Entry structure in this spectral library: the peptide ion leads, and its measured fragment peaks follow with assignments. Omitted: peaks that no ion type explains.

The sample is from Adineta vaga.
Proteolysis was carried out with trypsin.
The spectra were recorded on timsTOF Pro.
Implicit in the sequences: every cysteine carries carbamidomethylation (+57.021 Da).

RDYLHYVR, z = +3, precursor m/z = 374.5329
235.144[14] <int. YV-CO>,
263.142[5] <int. YV>,
272.136[43] <b2>,
274.186[8] <y2>,
301.131[13] <int. HY>,
343.176[3] <b5++>,
407.204[47] <a3>,
418.170[4] <b3-NH3>,
420.224[6] <y3-NH3>,
435.199[50] <b3>,
437.252[83] <y3>,
520.288[100] <a4>,
548.282[54] <b4>,
557.285[12] <y4-NH3>,
574.311[50] <y4>,
657.344[8] <a5>,
685.342[6] <b5>,
687.391[6] <y5>
Conf.: 0.99

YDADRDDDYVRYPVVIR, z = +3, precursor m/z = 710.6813
387.271[12] <y3>,
582.848[47] <y9++>,
583.391[11] <y5>,
617.986[100] <y15+++>,
640.366[45] <y10++>,
692.795[14] <b11++>,
704.683[11] <precursor-H2O+++>,
746.463[18] <y6>,
755.388[17] <y12++>,
774.315[9] <b12++>,
774.817[10] <b12++ isotope>,
851.320[16] <b7>,
872.380[8] <b14++>,
885.529[13] <y7-NH3>,
921.922[26] <b15++>,
966.344[25] <b8>,
978.462[13] <b16++>
Conf.: 0.99

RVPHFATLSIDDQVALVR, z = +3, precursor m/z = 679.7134
319.183[14] <b5++>,
396.223[28] <b7-H2O++>,
452.767[13] <b8-H2O++>,
458.310[16] <y4>,
490.290[61] <b4>,
496.279[68] <b9-H2O++>,
557.380[27] <y5>,
619.341[27] <b11++>,
619.841[35] <b11++ isotope>,
620.347[37] <b11++ 2nd isotope>,
637.356[18] <b5>,
673.701[18] <precursor-H2O+++>,
674.041[26] <precursor-NH3+++>,
708.387[13] <b6>,
732.377[15] <b13-NH3++>,
800.465[52] <y7>,
809.440[30] <b7>,
915.487[100] <y8>,
922.522[16] <b8>,
1028.575[38] <y9>,
1097.597[13] <y10-H2O>,
1115.598[40] <y10>
Conf.: 0.99

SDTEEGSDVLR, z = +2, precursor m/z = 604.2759
203.068[3] <b2>,
276.118[3] <a3>,
286.104[7] <b3-H2O>,
288.203[4] <y2>,
360.138[2] <int. TEE>,
387.272[16] <y3>,
415.147[17] <b4-H2O>,
433.158[7] <b4>,
494.245[2] <y9-H2O++>,
502.299[14] <y4>,
503.246[3] <y9++>,
544.193[5] <b5-H2O>,
551.758[5] <y10-H2O++>,
552.257[6] <y10-H2O++ isotope>,
560.761[3] <y10++>,
562.196[5] <b5>,
589.336[13] <y5>,
595.272[12] <precursor-H2O++>,
628.343[2] <y6-H2O>,
646.352[78] <y6>,
757.386[16] <y7-H2O>,
775.394[100] <y7>,
803.275[2] <b8-H2O>,
886.431[14] <y8-H2O>,
904.438[38] <y8>,
1005.485[21] <y9>
Conf.: 0.99